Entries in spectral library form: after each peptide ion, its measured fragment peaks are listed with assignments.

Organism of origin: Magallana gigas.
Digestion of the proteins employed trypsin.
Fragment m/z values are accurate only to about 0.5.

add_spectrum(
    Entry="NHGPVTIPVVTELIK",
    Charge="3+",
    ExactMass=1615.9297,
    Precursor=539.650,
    peaks={187.20: 30, 337.41: 41, 346.30: 48, 351.42: (176, "b7-H2O^2"), 360.40: (168, "b7^2"), 408.88: (54, "b8^2"), 449.96: (999, "y8^2"), 450.84: 19, 458.52: (46, "b9^2"), 477.51: 28, 494.47: 18, 495.47: 30, 499.62: 19, 506.39: (31, "y9^2"), 507.88: (41, "b10^2"), 511.28: 19, 515.07: 49, 521.35: 20, 522.34: 42, 523.53: 20, 524.63: 40, 525.91: 22, 527.28: 38, 528.27: 43, 530.62: 96, 531.39: 49, 533.25: 20, 558.52: (27, "b11^2"), 559.87: 22, 564.43: 36, 571.04: 39, 587.47: 22, 588.34: (67, "b6-H2O"), 589.47: (19, "b6-H2O+i"), 594.54: 42, 603.27: 37, 606.39: (91, "b6"), 607.98: 29, 612.13: 66, 616.68: 82, 621.15: 69, 623.22: 19, 634.11: 30, 646.46: 19, 649.43: 27, 652.51: 46, 679.18: 21, 683.43: 18, 686.61: 22, 693.46: 19, 694.62: 20, 697.60: 25, 701.26: 59, 702.47: (69, "y6"), 715.62: 438, 716.44: 150, 719.47: (405, "b7"), 720.44: (88, "b7+i"), 736.11: (91, "b14^2"), 751.79: 24, 755.55: 20, 801.45: 19, 898.61: (308, "y8"), 899.61: (104, "y8+i")}
)
Estimated probability: 99%

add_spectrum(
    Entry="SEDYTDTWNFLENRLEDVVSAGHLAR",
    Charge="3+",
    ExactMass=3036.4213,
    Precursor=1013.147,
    peaks={711.30: (490, "y7"), 712.35: (200, "y7+i"), 769.09: (411, "y14^2"), 810.39: (355, "y8"), 833.63: (301, "y15^2"), 889.97: (578, "y16^2"), 898.86: 173, 903.02: (356, "y23^3"), 909.50: (359, "y9"), 911.77: 179, 935.53: 189, 941.31: (553, "y24^3"), 942.18: 202, 951.12: 263, 954.98: 204, 959.33: 206, 963.69: (348, "y17^2"), 980.46: 197, 984.88: 201, 989.44: 202, 992.81: 175, 995.51: 290, 996.19: 289, 997.07: 206, 998.20: 324, 999.26: 174, 1001.34: 294, 1002.05: 269, 1024.49: (167, "y10"), 1035.04: 176, 1083.60: 394, 1113.75: (583, "y19^2"), 1114.77: 401, 1119.69: 195, 1121.85: 178, 1126.99: 178, 1136.95: 309, 1155.28: 270, 1164.20: (824, "y20^2 or b19^2"), 1165.13: 387, 1176.46: 177, 1177.36: 222, 1191.77: 277, 1197.57: 260, 1207.02: 165, 1208.15: 189, 1213.98: 195, 1214.93: 465, 1215.64: 209, 1221.74: (753, "y21^2"), 1222.65: 277, 1247.40: 198, 1248.51: 183, 1263.20: 353, 1272.30: (999, "y22^2"), 1273.12: 484, 1292.50: 170, 1293.11: 263, 1338.02: 200, 1339.80: 181, 1353.85: (245, "y23^2"), 1354.69: 206, 1411.31: (534, "y24^2"), 1412.46: 207}
)
Estimated probability: 99%

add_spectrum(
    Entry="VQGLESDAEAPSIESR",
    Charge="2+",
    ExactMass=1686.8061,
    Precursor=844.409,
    peaks={391.27: (106, "y3"), 527.24: (62, "b5"), 688.33: (999, "y6"), 689.32: (268, "y6+i"), 690.19: 48, 709.52: 42, 714.54: 56, 729.28: (129, "b7"), 730.56: 72, 759.37: (474, "y7"), 760.41: (214, "y7+i"), 773.46: 45, 783.46: 53, 785.77: (50, "y15-H2O^2"), 790.28: 78, 795.14: (96, "y15^2"), 795.79: 62, 796.42: 41, 800.33: (121, "b8"), 801.33: 90, 802.39: 41, 809.66: 852, 810.46: 51, 812.42: 51, 823.73: 53, 826.62: 177, 827.36: 193, 831.78: 57, 832.74: 91, 835.59: (257, "precursor-H2O^2"), 836.42: 64, 888.37: (238, "y8"), 889.36: (130, "y8+i"), 899.36: 121, 900.63: 50, 911.35: (85, "b9-H2O"), 912.40: 50, 929.43: (200, "b9"), 930.43: (77, "b9+i"), 941.62: 44, 959.45: (157, "y9"), 960.45: (96, "y9+i"), 961.54: 62, 972.00: 49, 982.39: (85, "b10-H2O"), 983.44: (102, "b10-NH3"), 984.47: (49, "b10-NH3+i"), 1000.32: (432, "b10"), 1001.34: (210, "b10+i"), 1002.46: 64, 1029.11: 47, 1074.44: (112, "y10"), 1075.38: (42, "y10+i"), 1085.54: 52, 1161.45: (197, "y11"), 1162.45: (117, "y11+i"), 1163.25: 42, 1263.51: 57, 1290.50: (142, "y12"), 1291.55: (91, "y12+i"), 1297.55: (70, "b13"), 1298.59: (61, "b13+i"), 1460.62: (118, "y14"), 1461.66: (100, "y14+i")}
)
Estimated probability: 99%

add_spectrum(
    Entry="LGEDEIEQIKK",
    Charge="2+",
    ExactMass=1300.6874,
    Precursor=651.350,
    peaks={415.23: (101, "b4"), 437.33: 167, 455.20: 291, 456.23: 88, 472.30: 228, 501.42: 183, 502.35: 103, 516.33: (197, "y4"), 544.27: (118, "b5"), 550.54: 152, 556.21: 209, 557.38: 252, 566.35: (282, "y9^2"), 585.06: 112, 586.11: 86, 587.28: 88, 594.91: (600, "y10^2"), 600.37: 90, 612.53: 116, 615.46: 92, 616.24: 89, 618.42: 92, 619.47: 86, 621.34: 89, 623.06: 84, 624.77: 117, 627.36: (258, "y5-H2O"), 628.50: 148, 629.32: 123, 630.23: 209, 632.45: 140, 633.43: 365, 634.33: 145, 637.38: 98, 638.71: 220, 639.48: 471, 640.44: 142, 641.67: 789, 642.45: (999, "precursor-H2O^2"), 643.42: 110, 645.20: 110, 717.26: 91, 718.05: 88, 726.46: 132, 745.36: 171, 746.29: 93, 758.42: (304, "y6"), 759.42: (108, "y6+i"), 772.75: 94, 798.41: 94, 811.30: 112, 830.41: 119, 846.39: 282, 847.47: 118, 869.51: (86, "y7-H2O"), 887.46: (191, "y7"), 903.70: 98, 914.38: (103, "b8"), 945.35: 135, 986.43: 89, 1002.40: (156, "y8"), 1003.42: (91, "y8+i"), 1027.33: 185, 1085.41: 91}
)
Estimated probability: 99%